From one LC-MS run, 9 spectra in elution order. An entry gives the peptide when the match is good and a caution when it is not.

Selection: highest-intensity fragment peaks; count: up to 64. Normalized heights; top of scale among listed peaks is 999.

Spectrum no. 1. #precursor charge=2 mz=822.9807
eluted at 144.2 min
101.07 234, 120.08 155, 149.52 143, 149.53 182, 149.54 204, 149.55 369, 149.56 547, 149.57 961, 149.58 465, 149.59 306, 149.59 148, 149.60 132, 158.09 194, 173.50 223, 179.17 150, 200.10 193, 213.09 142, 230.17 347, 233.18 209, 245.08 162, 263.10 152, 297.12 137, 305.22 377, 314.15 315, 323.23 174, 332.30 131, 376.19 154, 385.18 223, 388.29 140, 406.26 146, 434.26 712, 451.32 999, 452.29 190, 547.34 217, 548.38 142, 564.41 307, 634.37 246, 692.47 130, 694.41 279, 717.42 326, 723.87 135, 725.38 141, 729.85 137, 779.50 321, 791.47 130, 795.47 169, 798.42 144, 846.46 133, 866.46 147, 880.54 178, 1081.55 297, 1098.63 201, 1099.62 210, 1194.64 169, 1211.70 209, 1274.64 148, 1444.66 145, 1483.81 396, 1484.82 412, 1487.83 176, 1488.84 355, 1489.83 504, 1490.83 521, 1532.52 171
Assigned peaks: 451.32 y_1 | 564.41 y_2 | 692.47 y_3 | 779.50 y_4 | 880.54 y_5 | 1098.63 y_7 | 1211.70 y_8 | 434.26 b_1 | 547.34 b_2 | 634.37 b_3 | 866.46 b_5 | 1081.55 b_7 | 1194.64 b_8 | 406.26 a_1 | 101.07 imm Q | 305.22 cleaved tag | 1099.62 y_7 M+1
Likeliest peptide: [TMTpro]-ELSMTSQLK[TMTpro]
Match probability: 99%
Elemental formula: C59[13C]14H127N13[15N]4O22S
Precursor mass error: +3.3 ppm
From protein: CST complex subunit STN1 (Stn1, Q8K2X3)
Protein's organism: Mus musculus
Order not shown by the fragments: none

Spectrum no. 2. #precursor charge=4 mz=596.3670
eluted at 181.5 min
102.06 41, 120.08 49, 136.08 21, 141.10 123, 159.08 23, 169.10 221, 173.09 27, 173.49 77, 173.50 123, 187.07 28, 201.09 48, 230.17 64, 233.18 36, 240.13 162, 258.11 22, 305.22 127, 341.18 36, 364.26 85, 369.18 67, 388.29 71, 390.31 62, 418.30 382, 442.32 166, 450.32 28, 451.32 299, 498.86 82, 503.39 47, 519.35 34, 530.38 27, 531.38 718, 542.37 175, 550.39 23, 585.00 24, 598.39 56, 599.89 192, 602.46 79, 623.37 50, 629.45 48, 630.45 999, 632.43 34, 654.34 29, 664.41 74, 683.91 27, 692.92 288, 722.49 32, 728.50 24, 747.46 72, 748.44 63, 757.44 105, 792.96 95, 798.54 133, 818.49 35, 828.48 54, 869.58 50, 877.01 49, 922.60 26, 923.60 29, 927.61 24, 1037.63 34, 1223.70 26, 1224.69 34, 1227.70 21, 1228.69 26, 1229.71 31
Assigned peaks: 451.32 y_1 | 442.32 y_2 2+ | 498.86 y_3 2+ | 542.37 y_4 2+ | 599.89 y_5 2+ | 664.41 y_6 2+ | 692.92 y_7 2+ | 757.44 y_8 2+ | 792.96 y_9 2+ | 828.48 y_10 2+ | 877.01 y_11 2+ | 585.00 y_11 3+ | 418.30 b_1 | 531.38 b_2 | 630.45 b_3 | 798.54 b_5 | 869.58 b_6 | 683.91 y_7-H2O 2+ | 748.44 y_8-H2O 2+ | 1037.63 b_8-H2O | 390.31 a_1 | 503.39 a_2 | 602.46 a_3 | 141.10 int(PA-CO) | 159.08 int(EG-CO) | 169.10 int(PA) | 173.09 int(AE-CO) | 187.07 int(EG) | 201.09 int(AE) | 240.13 int(PAA) | 258.11 int(AEG) | 369.18 int(PAAE) | 102.06 imm E | 305.22 cleaved tag
Likeliest peptide: [TMTpro]-LLVPAAEGEDSLK[TMTpro]K[TMTpro]
Match probability: 99%
Elemental formula: C89[13C]21H187N19[15N]6O31
Precursor mass error: +1.6 ppm
From protein: KH domain-containing RNA-binding protein QKI (Qki, Q9QYS9)
Protein's organism: Mus musculus
Order not shown by the fragments: none

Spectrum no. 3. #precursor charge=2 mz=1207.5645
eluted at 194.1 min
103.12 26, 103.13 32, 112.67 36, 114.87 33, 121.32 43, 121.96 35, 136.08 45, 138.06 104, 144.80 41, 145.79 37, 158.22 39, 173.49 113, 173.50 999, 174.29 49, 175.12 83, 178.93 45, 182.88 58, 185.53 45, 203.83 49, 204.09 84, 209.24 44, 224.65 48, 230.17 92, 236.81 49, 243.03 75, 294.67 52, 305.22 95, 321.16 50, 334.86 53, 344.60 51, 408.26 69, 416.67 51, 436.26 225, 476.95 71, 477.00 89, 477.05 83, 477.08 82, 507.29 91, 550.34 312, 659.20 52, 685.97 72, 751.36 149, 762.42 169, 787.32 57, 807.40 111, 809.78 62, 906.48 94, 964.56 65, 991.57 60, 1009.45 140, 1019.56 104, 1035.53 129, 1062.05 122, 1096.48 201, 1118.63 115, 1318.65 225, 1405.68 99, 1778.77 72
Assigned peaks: 175.12 y_1 | 550.34 y_4 | 762.42 y_6 | 1035.53 y_8 | 1318.65 y_11 | 1405.68 y_12 | 436.26 b_1 | 507.29 b_2 | 751.36 b_4 | 1009.45 b_6 | 1096.48 b_7 | 321.16 y_2-NH3 | 408.26 a_1 | 136.08 imm Y | 305.22 cleaved tag
Likeliest peptide: [TMTpro]-MAEDEESPGELC[Carbamidomethyl]PDVLYR
Match probability: 99%
Elemental formula: C96[13C]7H161N23[15N]2O37S2
Precursor mass error: +1.8 ppm
From protein: Protein misato homolog 1 (Msto1, Q2YDW2)
Protein's organism: Mus musculus
Order not shown by the fragments: E3-D4, P8-E10, L11-C12, P13-D14, V15-Y17

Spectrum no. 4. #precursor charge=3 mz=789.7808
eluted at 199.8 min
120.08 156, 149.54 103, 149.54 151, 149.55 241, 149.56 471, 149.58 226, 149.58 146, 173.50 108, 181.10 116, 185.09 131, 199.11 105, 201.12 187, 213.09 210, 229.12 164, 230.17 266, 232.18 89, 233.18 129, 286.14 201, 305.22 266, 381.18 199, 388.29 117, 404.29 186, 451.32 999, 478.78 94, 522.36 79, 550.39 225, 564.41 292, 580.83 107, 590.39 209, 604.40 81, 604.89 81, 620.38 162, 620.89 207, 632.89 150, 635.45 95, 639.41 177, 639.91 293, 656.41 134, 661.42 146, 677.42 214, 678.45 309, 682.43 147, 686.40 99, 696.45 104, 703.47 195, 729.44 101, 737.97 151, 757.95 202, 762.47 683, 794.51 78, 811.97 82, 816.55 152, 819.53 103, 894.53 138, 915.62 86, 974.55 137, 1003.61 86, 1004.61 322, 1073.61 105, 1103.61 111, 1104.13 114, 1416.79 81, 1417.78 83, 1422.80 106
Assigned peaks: 451.32 y_1 | 550.39 y_2 | 678.45 y_4 | 894.53 y_6 | 404.29 b_1 | 590.39 b_3 | 661.42 b_4 | 762.47 b_5 | 974.55 b_7 | 1073.61 b_8 | 604.40 y_3-NH3 | 305.22 cleaved tag
Likeliest peptide: [TMTpro]-VSVATPDVSLEASEGAVK[TMTpro]
Match probability: 99%
Elemental formula: C91[13C]14H177N21[15N]4O35
Precursor mass error: +0.7 ppm
From protein: AHNAK nucleoprotein (Ahnak, E9Q616)
Protein's organism: Mus musculus
Order not shown by the fragments: S2-V3, P6-D7, S9-A12, S13-E14, G15-A16

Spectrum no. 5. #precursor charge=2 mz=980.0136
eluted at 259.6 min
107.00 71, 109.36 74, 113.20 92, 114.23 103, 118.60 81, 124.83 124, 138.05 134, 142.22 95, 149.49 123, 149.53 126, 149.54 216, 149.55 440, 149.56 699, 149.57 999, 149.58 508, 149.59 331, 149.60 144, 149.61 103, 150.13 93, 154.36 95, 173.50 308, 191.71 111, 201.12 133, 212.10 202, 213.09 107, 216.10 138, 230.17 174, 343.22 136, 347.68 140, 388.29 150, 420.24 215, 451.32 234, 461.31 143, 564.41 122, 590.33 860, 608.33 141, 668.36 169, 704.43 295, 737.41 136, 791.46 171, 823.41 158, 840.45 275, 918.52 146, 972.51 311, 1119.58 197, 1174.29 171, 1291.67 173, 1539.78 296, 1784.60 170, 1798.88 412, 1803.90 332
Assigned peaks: 590.33 y_5 | 972.51 y_9 | 1119.58 y_10 | 1291.67 y_12 | 1539.78 y_14 | 420.24 b_1 | 668.36 b_3 | 840.45 b_5
Likeliest peptide: [TMTpro]-DFTATFGPLDSLNTR
Match probability: 90%
Elemental formula: C81[13C]7H136N20[15N]2O28
Precursor mass error: +2.9 ppm
Order not shown by the fragments: F2-T3, A4-T5, G7-D10, S11-R15

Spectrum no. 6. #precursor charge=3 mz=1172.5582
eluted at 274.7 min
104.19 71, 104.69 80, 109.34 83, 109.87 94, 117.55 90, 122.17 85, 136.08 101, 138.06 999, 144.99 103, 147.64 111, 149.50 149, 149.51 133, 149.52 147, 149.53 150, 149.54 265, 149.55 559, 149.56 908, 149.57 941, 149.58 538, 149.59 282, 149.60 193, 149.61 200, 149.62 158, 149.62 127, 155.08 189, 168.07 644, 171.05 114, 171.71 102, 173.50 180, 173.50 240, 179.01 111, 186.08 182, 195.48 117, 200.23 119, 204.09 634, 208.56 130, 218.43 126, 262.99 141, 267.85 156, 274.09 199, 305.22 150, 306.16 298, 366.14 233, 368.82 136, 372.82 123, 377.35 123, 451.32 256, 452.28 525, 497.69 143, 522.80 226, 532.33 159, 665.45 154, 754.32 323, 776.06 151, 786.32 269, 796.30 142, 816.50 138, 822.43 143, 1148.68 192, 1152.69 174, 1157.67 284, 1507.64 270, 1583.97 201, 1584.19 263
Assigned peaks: 306.16 y_2 | 786.32 y_15 2+ | 452.28 b_1 | 816.50 b_5 | 1157.67 b_10 | 1507.64 y_15-CH4SO | 754.32 y_15-CH4SO 2+ | 136.08 imm Y | 305.22 cleaved tag
Likeliest peptide: [TMTpro]-FPPLGGGGGIGYEANPGVPPATM[Oxidation]SGSMMGSDMR
Match probability: 20%
Alternatives: [TMTpro]-FPPLGGGGGIGYEANPGVPPATMSGSMM[Oxidation]GSDMR (20%); [TMTpro]-FPPLGGGGGIGYEANPGVPPATMSGSM[Oxidation]MGSDMR (20%)
The site of the modification is ambiguous.

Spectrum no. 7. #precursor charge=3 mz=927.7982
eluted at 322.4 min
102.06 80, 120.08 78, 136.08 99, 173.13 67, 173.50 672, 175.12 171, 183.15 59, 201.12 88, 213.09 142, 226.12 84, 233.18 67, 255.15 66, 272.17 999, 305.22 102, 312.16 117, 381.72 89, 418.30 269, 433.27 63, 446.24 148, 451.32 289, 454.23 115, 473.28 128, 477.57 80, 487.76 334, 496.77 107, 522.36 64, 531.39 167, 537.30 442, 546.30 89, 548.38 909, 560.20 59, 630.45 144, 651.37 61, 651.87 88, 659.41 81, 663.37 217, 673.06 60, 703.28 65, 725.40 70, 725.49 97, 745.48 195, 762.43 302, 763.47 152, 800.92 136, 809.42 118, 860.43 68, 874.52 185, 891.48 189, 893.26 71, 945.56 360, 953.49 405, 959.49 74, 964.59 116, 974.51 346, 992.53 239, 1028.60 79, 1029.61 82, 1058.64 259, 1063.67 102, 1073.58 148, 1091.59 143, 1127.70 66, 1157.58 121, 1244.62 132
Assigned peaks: 175.12 y_1 | 272.17 y_2 | 725.40 y_6 | 953.49 y_8 | 1157.58 y_10 | 1244.62 y_11 | 433.27 b_1 | 663.37 b_3 | 762.43 b_4 | 891.48 b_5 | 992.53 b_6 | 1091.59 b_7 | 255.15 y_2-NH3 | 974.51 b_6-H2O | 1073.58 b_7-H2O | 454.23 int(PQLD) | 102.06 imm E | 120.08 imm F | 305.22 cleaved tag
Likeliest peptide: [TMTpro]-QTEVETVMSEVSGFPMPQLDPR
Match probability: 99%
Elemental formula: C114[13C]7H194N28[15N]2O40S2
Precursor mass error: +1.5 ppm
From protein: Bystin (Bysl, O54825)
Protein's organism: Mus musculus
Order not shown by the fragments: T2-E3, M8-V11, G13-F14, P15-M16, P17-D20

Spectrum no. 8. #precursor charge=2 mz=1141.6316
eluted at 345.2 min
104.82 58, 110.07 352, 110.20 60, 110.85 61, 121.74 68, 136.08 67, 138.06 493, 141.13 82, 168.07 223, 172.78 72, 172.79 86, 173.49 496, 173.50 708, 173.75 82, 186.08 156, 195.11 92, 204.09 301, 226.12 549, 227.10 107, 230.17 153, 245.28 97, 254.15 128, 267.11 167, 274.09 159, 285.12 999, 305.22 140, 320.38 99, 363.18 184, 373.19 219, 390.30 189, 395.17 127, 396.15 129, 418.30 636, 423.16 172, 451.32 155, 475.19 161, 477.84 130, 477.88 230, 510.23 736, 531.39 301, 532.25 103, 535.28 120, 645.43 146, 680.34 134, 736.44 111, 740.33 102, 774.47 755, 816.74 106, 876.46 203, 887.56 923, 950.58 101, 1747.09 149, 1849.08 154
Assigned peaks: 285.12 y_2 | 510.23 y_4 | 680.34 y_6 | 876.46 y_8 | 418.30 b_1 | 531.39 b_2 | 645.43 b_3 | 774.47 b_4 | 887.56 b_5 | 267.11 y_2-H2O | 395.17 y_3-H2O | 396.15 y_3-NH3 | 390.30 a_1 | 226.12 int(PQ) | 254.15 int(PVG) | 363.18 int(PQH) | 373.19 int(PQF) | 110.07 imm H | 305.22 cleaved tag
Likeliest peptide: [TMTpro]-IINELPQFFPVGLPQHE
Match probability: 99%
Elemental formula: C102[13C]7H165N23[15N]2O28
Precursor mass error: +2.4 ppm
From protein: Replication protein A 14 kDa subunit (Rpa3, Q9CQ71)
Protein's organism: Mus musculus
Order not shown by the fragments: P6-F9, P10-V11, G12-L13, P14-Q15, H16-E17

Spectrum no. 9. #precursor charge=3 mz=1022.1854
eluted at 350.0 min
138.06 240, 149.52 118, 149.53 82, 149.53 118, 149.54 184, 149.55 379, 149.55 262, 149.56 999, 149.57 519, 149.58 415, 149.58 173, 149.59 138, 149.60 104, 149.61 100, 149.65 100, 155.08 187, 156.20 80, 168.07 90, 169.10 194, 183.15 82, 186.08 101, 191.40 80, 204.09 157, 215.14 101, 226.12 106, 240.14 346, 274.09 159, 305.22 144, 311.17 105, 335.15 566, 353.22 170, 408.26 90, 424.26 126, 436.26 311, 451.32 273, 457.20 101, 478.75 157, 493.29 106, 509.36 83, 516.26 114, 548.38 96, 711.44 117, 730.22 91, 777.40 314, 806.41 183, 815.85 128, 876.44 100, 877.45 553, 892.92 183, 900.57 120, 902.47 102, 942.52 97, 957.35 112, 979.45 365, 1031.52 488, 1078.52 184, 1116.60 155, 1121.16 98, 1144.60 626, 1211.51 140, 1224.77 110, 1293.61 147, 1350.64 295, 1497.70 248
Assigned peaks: 335.15 y_2 | 777.40 y_6 | 979.45 y_8 | 1078.52 y_9 | 1293.61 y_11 | 1350.64 y_12 | 1497.70 y_13 | 436.26 b_1 | 806.41 b_5 | 877.45 b_6 | 1031.52 b_8 | 1144.60 b_9 | 408.26 a_1 | 226.12 int(APG) | 240.14 int(PAA) | 353.22 int(IPAA) | 424.26 int(PAALA) | 305.22 cleaved tag
Likeliest peptide: [TMTpro]-MPGTDAPGIPAALAFGSQVSDTLLDC[Carbamidomethyl]R
Match probability: 90%
Elemental formula: C126[13C]7H215N33[15N]2O43S2
Precursor mass error: +0.4 ppm
From protein: Dynactin subunit 1 (Dctn1, O08788)
Protein's organism: Mus musculus
Order not shown by the fragments: P2-D5, P7-G8, P10-A14, S17-Q18, S20-D21, T22-D25, C26-R27

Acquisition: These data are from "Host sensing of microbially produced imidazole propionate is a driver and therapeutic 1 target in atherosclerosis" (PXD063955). The material is from Mus musculus. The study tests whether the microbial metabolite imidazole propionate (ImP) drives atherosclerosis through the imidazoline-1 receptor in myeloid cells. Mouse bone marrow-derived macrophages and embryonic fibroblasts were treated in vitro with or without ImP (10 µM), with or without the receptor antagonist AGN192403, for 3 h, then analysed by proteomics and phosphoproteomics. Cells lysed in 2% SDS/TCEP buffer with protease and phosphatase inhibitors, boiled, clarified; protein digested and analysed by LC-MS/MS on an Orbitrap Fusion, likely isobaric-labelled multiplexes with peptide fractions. The digesting enzyme was trypsin. The measurements used Orbitrap Fusion as the mass spectrometer and HCD for fragmentation.